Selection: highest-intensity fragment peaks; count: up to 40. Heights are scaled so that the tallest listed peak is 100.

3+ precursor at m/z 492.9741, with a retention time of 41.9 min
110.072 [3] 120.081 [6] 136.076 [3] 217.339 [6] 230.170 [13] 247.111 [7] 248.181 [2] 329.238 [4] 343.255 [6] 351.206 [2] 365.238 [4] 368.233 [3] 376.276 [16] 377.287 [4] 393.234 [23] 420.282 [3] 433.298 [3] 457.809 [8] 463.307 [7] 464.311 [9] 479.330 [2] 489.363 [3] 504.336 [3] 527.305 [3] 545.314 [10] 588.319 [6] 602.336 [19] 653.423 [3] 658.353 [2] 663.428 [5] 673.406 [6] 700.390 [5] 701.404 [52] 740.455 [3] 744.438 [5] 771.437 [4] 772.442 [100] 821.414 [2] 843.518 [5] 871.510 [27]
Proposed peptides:
- [TMT6plex]-ETQLLSLSK[TMT6plex] (confidence 0.98)
Chemical formula: C60[13C]8H119N13[15N]2O20
Theoretical neutral mass: 1475.8965 Da
Error: +2.7 ppm
Explained intensity: 26%
Cleavages seen: 5 of 8
Protein: TATA element modulatory factor 1 (Tmf1, A0A0G2JZ48)
Position in protein: 459-467
Neutral mass: 1475.900 Da
Residues whose order the peaks leave open: E1-Q3, S6-L7
Marked peaks:
110.072 [3][?] 120.081 [6][?] 136.076 [3][?] 217.339 [6][?] 230.170 [13][tag ion] 247.111 [7][?] 248.181 [2][?] 329.238 [4][?] 343.255 [6][?] 351.206 [2][?] 365.238 [4][?] 368.233 [3][?] 376.276 [16][y(1)] 377.287 [4][?] 393.234 [23][?] 420.282 [3][?] 433.298 [3][?] 457.809 [8][?] 463.307 [7][y(2)] 464.311 [9][?] 479.330 [2][?] 489.363 [3][?] 504.336 [3][?] 527.305 [3][?] 545.314 [10][?] 588.319 [6][b(3)] 602.336 [19][?] 653.423 [3][?] 658.353 [2][?] 663.428 [5][y(4)] 673.406 [6][a(4)] 700.390 [5][?] 701.404 [52][b(4)] 740.455 [3][?] 744.438 [5][?] 771.437 [4][?] 772.442 [100][?] 821.414 [2][?] 843.518 [5][?] 871.510 [27][?]

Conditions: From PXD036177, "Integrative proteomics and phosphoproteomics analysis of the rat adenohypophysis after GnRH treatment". Origin (species): Rattus norvegicus. The digesting enzyme was trypsin. Spectra from Q Exactive HF, fragmentation method HCD.